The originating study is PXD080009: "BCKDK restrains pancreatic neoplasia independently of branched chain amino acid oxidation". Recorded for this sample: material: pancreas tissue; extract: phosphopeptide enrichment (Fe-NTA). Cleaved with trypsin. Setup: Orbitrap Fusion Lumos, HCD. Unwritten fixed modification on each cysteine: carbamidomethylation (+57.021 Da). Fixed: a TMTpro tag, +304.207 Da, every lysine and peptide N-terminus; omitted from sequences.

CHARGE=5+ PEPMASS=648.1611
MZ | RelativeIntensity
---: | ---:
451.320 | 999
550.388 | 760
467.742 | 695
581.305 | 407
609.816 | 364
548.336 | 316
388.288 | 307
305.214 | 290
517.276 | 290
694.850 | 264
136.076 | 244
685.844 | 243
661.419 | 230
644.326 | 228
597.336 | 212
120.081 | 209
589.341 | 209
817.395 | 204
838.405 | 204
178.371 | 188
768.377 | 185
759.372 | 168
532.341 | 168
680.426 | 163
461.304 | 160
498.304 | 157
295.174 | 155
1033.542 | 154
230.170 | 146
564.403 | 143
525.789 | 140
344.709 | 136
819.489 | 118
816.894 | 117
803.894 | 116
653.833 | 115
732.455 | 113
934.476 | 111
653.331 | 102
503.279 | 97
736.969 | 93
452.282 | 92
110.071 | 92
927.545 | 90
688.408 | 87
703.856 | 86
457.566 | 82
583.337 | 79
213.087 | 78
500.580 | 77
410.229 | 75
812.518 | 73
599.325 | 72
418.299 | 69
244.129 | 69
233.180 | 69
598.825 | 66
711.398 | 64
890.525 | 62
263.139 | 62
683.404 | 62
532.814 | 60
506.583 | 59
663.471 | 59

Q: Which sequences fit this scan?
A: FHVMDVQGSTEASAIKDYVVK
How sure: 99%

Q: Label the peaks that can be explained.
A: 451.32 -> y1+, 550.39 -> y2+, 812.52 -> y4+, 927.55 -> y5+, 680.43 -> y6++, 736.97 -> y7++, 452.28 -> b1+, 589.34 -> b2+, 295.17 -> b2++, 688.41 -> b3+, 344.71 -> b3++, 410.23 -> b4++, 934.48 -> b5+, 467.74 -> b5++, 1033.54 -> b6+, 517.28 -> b6++, 581.31 -> b7++, 609.82 -> b8++, 653.33 -> b9++, 703.86 -> b10++, 768.38 -> b11++, 803.89 -> b12++, 644.33 -> b9-H2O++, 694.85 -> b10-H2O++, 759.37 -> b11-H2O++, 838.41 -> b13-H2O++, 263.14 -> internal YV, 548.34 -> internal KD, 661.42 -> internal IKD, 711.40 -> internal KDY, 732.46 -> internal AIKD, 110.07 -> Imm-H, 120.08 -> Imm-F, 136.08 -> Imm-Y, 305.21 -> cleaved tag, 653.83 -> b9++ isotope